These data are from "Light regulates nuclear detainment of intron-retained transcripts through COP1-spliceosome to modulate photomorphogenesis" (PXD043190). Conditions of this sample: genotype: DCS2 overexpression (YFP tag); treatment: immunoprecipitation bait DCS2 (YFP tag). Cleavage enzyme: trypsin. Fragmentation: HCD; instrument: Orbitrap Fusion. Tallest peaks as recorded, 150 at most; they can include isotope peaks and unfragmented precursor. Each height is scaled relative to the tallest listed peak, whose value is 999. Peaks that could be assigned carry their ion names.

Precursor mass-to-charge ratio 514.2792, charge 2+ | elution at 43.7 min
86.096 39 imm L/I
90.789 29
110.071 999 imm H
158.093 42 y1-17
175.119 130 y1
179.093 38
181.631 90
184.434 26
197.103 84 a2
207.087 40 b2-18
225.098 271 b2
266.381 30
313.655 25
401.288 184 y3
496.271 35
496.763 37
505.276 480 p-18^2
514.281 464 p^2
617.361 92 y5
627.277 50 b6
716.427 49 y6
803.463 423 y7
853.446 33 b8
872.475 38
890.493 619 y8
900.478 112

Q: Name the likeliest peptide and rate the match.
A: HSSVTDLLR [confident]

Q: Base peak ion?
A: Ion imm H is the peak at m/z 110.071: the immonium ion of histidine.